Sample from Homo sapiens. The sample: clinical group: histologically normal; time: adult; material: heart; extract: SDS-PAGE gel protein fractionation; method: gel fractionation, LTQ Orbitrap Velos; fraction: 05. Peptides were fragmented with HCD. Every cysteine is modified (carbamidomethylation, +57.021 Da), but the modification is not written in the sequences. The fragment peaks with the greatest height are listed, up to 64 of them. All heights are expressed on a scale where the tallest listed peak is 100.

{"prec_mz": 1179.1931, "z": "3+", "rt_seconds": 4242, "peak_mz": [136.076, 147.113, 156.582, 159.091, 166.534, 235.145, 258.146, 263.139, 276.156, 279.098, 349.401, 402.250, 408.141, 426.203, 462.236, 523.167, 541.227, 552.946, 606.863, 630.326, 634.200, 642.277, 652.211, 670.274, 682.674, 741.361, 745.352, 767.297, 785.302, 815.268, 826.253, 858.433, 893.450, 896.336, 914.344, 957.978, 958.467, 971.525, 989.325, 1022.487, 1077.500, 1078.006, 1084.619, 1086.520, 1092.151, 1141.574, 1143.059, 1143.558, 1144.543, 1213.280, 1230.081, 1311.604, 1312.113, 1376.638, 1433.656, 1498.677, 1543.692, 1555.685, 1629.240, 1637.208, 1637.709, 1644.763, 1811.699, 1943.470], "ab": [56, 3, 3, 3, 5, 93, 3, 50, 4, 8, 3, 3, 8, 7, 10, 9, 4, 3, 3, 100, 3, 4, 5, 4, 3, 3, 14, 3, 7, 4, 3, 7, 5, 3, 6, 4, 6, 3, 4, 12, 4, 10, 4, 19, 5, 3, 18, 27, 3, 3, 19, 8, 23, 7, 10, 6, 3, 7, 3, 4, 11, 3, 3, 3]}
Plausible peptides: {"[+43.0058]-YVYDEDEYMIQEEEWDRDLLLDPAWEK": "99%"}
Formula: C159H223N35O55S | Precursor mass error: +3.5 ppm | Share of listed intensity explained: 69% | From protein: Alpha-actinin-2 (ACTN2, P35609) | Location: 12-38 | Protein's organism: Homo sapiens | Precursor neutral mass: 3534.557 Da | Residues whose order the peaks leave open: Y1-M9, E14-D18, P23-A24
Peak assignments: 136.076 Imm-Y | 147.113 y1+ | 159.091 Imm-W | 235.145 int. VY-CO | 258.146 y2-H2O+ | 263.139 int. VY | 276.156 y2+ | 279.098 int. YD | 408.141 int. YDE | 462.236 y3+ | 523.167 int. YDED | 630.326 y5+ | 745.352 y6+ | 858.433 y7+ | 893.450 y14++ | 957.978 y15++ | 971.525 y8+ | 1022.487 y16++ | 1077.500 y17-H2O++ | 1078.006 y17-NH3++ | 1084.619 y9+ | 1086.520 y17++ | 1143.059 y18++ | 1143.558 y18++ isotope